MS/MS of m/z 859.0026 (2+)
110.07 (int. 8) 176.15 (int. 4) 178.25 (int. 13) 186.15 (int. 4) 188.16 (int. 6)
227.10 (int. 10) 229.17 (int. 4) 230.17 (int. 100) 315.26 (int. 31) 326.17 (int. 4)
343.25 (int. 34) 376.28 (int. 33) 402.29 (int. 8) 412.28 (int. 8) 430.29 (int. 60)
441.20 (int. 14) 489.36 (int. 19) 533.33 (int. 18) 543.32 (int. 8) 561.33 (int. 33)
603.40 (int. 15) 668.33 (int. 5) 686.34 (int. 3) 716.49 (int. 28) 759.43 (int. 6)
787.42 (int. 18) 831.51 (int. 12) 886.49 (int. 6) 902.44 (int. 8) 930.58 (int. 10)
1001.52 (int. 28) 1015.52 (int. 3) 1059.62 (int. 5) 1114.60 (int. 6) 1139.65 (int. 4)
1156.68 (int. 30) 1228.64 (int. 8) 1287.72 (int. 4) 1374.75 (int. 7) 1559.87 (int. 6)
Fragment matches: 230.17: cleaved tag, 430.29: b2, 343.25: b1, 561.33: b3, 376.28: y1, 315.26: a1, 1156.68: y8, 1001.52: b7, 716.49: y4, 489.36: y2, 533.33: a3, 787.42: b5, 603.40: y3, 441.20: PEVD internal, 831.51: y5, 930.58: y6, 227.10: PE internal, 1228.64: b9, 543.32: b3-H2O, 402.29: a2, 412.28: b2-H2O, 1374.75: y10, 759.43: a5, 886.49: b6, 1114.60: b8, 1059.62: y7, 668.33: PEVDLN internal, 1287.72: y9, 326.17: PEV internal, 1139.65: y8-NH3
Candidate: [+229.1629]-ISMPEVDLNLK[+229.1629]
Match probability: 0.99
Also possible: none found
Calculated mass: 1715.9897 Da; Precursor error: +0.5 ppm; Intensity explained: 90%; Bond coverage: 10 of 10; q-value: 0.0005; Species: Homo sapiens; Order not fixed by the main ion series: none

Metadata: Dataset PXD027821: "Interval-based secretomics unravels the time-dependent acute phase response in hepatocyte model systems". The sample was prepared from Homo sapiens. Experimental condition: material: secretome (cell culture supernatant). Cleavage enzyme: trypsin. These spectra were measured on Q Exactive.